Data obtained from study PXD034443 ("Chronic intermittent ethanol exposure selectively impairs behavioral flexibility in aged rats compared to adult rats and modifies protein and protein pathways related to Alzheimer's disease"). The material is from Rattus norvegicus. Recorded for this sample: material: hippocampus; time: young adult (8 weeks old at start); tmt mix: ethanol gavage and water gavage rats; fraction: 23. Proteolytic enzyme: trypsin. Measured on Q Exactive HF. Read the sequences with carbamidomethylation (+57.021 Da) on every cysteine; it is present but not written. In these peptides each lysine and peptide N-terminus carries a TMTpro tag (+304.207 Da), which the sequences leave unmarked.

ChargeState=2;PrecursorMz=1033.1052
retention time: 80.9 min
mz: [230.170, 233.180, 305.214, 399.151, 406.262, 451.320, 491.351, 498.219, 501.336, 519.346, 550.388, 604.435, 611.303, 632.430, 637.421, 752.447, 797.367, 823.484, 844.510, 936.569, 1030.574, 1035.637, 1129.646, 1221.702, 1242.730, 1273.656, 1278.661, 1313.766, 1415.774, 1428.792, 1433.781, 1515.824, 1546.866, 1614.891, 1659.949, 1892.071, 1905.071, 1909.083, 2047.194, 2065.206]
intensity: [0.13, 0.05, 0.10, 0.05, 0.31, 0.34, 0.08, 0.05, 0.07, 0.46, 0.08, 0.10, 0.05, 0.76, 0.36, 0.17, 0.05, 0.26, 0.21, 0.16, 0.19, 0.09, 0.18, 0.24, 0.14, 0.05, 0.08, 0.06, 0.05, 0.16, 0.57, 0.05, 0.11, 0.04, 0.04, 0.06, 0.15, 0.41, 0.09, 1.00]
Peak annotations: 305.214 cleaved tag, 399.151 internal-PDGE, 406.262 b(1), 451.320 y(1), 491.351 a(2), 498.219 internal-PDGEV, 501.336 b(2)-H2O, 519.346 b(2), 550.388 y(2), 604.435 a(3), 611.303 internal-PDGEVI, 632.430 b(3), 637.421 y(3), 752.447 y(4), 823.484 y(5), 844.510 b(5), 936.569 y(6), 1030.574 b(7), 1035.637 y(7), 1129.646 b(8), 1221.702 y(9), 1242.730 b(9), 1313.766 b(10), 1415.774 y(11)-H2O, 1428.792 b(11), 1433.781 y(11), 1515.824 b(12), 1546.866 y(12), 1614.891 b(13), 1659.949 y(13), 2065.206 parent
Best hit: TILPDGEVIADSVK (prob. 99%)
Mods: only the fixed ones
Precursor error: -0.3 ppm
Intensity explained: 86%
Backbone bonds with an ion: 11 of 13
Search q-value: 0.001
Observed mass: 2064.196 Da
Cleavage: one end was not made by the enzyme
Residues whose order the peaks leave open: P4-D5, G6-E7